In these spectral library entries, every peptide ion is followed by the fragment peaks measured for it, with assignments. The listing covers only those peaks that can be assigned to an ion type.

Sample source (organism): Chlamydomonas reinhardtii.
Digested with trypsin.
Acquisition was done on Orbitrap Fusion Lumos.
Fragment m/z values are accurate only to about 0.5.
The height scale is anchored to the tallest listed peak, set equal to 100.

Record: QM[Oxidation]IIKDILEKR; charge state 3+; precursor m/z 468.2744
175.19 44 y1
195.13 32 b3++
258.10 11 b2-H2O
259.09 28 b2-NH3
273.20 10 y4++
286.28 7 y2-NH3
303.27 62 y2
329.80 15 y5++
364.21 13 b6-H2O++
371.22 16 b3-H2O
372.16 22 b3-NH3
414.29 9 y3-H2O
415.24 10 y3-NH3
432.33 82 y3
433.31 21 y3 M+1
451.32 30 y7++
484.28 14 b4-H2O
507.81 12 y8++
528.34 8 y4-NH3
545.39 100 y4
546.36 26 y4 M+1
658.46 34 y5
659.40 17 y5 M+1
727.45 9 b6-H2O
773.49 67 y6
774.57 31 y6 M+1
901.65 30 y7
902.64 16 y7 M+1
How sure: 99%

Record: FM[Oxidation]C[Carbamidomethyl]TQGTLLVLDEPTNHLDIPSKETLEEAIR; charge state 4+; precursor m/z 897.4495
175.15 11 y1
295.15 22 b2
359.27 14 y3
488.23 12 y4
617.43 16 y5
636.89 9 y11++
730.45 14 y6
807.51 19 y14++ or y21+++
824.39 18 b7-H2O
825.42 9 b7-H2O M+1
831.55 25 y7
832.45 14 y7 M+1
937.38 11 b8-H2O
955.42 13 b8
960.60 24 y8
961.56 12 y8 M+1
1032.12 24 y18++
1088.61 15 y9
1154.15 15 y20++
1175.69 10 y10
1260.27 10 y22++
1272.74 100 y11
1273.74 57 y11 M+1
1385.85 18 y12
1386.88 19 y12 M+1
1500.89 23 y13
1501.83 26 y13 M+1
1613.80 10 y14
How sure: 99%

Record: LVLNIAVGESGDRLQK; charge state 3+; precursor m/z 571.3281
147.06 9 y1
185.18 92 a2
213.18 33 b2
495.34 10 y9++
544.35 19 y4
544.84 29 y10++
580.33 24 y11++
636.90 20 y12++
693.95 12 y13++
716.45 16 y6
803.48 29 y7
804.44 14 y7 M+1
932.56 17 y8
971.58 9 y9-H2O
989.57 100 y9
990.51 40 y9 M+1
1088.62 43 y10
1089.64 19 y10 M+1
1159.63 33 y11
1160.69 22 y11 M+1
How sure: 99%

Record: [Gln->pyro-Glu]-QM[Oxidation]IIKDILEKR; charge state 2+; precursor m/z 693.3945
175.17 66 y1
259.14 45 b2
303.20 73 y2
432.25 44 y3
457.26 24 a4
485.29 52 b4
545.41 36 y4
658.41 80 y5
773.50 100 y6
774.47 24 y6 M+1
901.68 87 y7
1014.81 41 y8
1127.77 25 y9
How sure: 99%